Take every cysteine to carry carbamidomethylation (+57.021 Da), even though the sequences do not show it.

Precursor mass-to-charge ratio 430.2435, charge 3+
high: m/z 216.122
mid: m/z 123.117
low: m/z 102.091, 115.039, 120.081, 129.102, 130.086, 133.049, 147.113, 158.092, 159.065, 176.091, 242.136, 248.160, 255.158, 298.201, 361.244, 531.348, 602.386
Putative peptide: NATTDALAAVLTK
Assignment confidence: 90%
Mods: none; Chemical formula: C55H97N15O20; Matched intensity: 10%; Cleavages seen: 5 of 12; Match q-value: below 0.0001; Protein match: Ankyrin-3 isoform X1 (ank3b, A0AC58GX00); Neutral mass: 1287.709 Da
Peak labels:
147.113: y1
248.160: y2
361.244: y3
531.348: y5
602.386: y6
129.102: y1-H2O
130.086: y1-NH3
158.092: a2

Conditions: The sample material stems from Danio rerio. Conditions of this sample: material: whole brain homogenate. Enzymatic digestion was performed using trypsin. Data acquired on Q Exactive.